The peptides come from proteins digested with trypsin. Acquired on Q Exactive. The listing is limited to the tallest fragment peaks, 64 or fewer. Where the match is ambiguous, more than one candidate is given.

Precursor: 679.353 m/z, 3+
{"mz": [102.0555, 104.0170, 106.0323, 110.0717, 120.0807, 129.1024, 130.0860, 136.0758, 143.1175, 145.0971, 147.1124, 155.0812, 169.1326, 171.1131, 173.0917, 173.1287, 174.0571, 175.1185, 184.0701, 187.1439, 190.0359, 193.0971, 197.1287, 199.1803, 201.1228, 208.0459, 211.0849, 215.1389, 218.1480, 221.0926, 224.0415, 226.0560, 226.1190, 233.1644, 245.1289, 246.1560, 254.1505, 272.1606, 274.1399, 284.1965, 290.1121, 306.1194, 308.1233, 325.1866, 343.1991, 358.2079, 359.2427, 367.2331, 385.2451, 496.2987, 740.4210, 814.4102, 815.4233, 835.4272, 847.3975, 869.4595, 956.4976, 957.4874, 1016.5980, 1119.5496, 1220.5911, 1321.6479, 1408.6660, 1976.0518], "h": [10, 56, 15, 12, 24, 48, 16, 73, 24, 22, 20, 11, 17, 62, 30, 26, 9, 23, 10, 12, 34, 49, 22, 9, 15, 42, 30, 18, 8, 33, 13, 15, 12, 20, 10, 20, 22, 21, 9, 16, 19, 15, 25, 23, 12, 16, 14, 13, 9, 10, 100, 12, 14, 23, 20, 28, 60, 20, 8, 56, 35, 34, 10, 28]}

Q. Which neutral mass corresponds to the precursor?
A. 2035.037 Da; that is (m/z − 1.00728) times 3.

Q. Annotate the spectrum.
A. 102.0555 is imm. E, 110.0717 is imm. H, 120.0807 is imm. F, 136.0758 is imm. Y, 143.1175 is a2, 145.0971 is internal-TA-CO, 155.0812 is internal-TA-H2O, 171.1131 is b2, 173.0917 is internal-TA, 175.1185 is y1, 187.1439 is internal-LT-CO, 197.1287 is internal-LT-H2O, 215.1389 is internal-LT, 245.1289 is internal-PF, 246.1560 is y2, 254.1505 is internal-GLT-H2O, 272.1606 is internal-GLT, 274.1399 is internal-TAT, 284.1965 is b3, 343.1991 is internal-GLTA, 359.2427 is y3, 367.2331 is b4-H2O, 385.2451 is b4, 496.2987 is y4, 740.4210 is y6, 869.4595 is y7, 956.4976 is y8, 1119.5496 is y9, 1220.5911 is y10, 1321.6479 is y11, 1408.6660 is y12

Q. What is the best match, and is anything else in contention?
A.
* IGLTATASTTYSEPFHIAR	high